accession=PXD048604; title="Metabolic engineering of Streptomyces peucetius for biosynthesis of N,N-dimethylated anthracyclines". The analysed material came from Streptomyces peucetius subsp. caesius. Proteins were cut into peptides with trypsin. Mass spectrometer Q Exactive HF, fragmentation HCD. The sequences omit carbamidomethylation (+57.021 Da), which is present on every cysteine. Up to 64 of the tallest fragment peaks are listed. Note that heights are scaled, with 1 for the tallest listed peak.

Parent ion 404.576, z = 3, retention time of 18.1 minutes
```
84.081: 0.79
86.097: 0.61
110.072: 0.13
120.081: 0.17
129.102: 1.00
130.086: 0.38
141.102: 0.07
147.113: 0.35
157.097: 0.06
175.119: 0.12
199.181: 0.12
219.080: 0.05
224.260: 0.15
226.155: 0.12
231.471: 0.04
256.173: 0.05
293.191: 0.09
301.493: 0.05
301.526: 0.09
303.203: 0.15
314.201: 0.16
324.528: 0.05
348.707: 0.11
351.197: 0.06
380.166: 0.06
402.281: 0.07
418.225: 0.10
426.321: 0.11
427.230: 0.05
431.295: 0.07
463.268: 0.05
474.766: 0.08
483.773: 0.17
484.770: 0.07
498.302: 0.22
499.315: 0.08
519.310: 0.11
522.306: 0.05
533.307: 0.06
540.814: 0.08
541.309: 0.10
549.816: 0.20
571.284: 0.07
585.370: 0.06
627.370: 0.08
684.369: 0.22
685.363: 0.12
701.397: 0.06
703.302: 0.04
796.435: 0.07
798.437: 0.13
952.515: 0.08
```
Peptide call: IIRDEGPKGVK (prob. 0.99)
Molecular formula: C53H94N16O16 | Intensity explained: 66% | Bond coverage: 8 of 10 | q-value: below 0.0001 | Residues whose order the peaks leave open: I2-D4
Annotated peaks:
```
84.081: 0.79 imm K-17
86.097: 0.61 imm L/I
110.072: 0.13 ?
120.081: 0.17 ?
129.102: 1.00 y1-18
130.086: 0.38 y1-17
141.102: 0.07 ?
147.113: 0.35 y1
157.097: 0.06 int(GV)
175.119: 0.12 ?
199.181: 0.12 a2
219.080: 0.05 ?
224.260: 0.15 ?
226.155: 0.12 int(PK)
231.471: 0.04 ?
256.173: 0.05 ?
293.191: 0.09 y6^2+
301.493: 0.05 ?
301.526: 0.09 ?
303.203: 0.15 y3
314.201: 0.16 ?
324.528: 0.05 ?
348.707: 0.11 y7-18^2+
351.197: 0.06 ?
380.166: 0.06 ?
402.281: 0.07 ?
418.225: 0.10 ?
426.321: 0.11 ?
427.230: 0.05 ?
431.295: 0.07 y4
463.268: 0.05 ?
474.766: 0.08 b9-18^2+
483.773: 0.17 b9^2+
484.770: 0.07 ?
498.302: 0.22 b4
499.315: 0.08 ?
519.310: 0.11 ?
522.306: 0.05 ?
533.307: 0.06 b10^2+
540.814: 0.08 y10-18^2+
541.309: 0.10 y10-17^2+
549.816: 0.20 y10^2+
571.284: 0.07 ?
585.370: 0.06 y6
627.370: 0.08 ?
684.369: 0.22 b6
685.363: 0.12 ?
701.397: 0.06 ?
703.302: 0.04 ?
796.435: 0.07 ?
798.437: 0.13 ?
952.515: 0.08 ?
```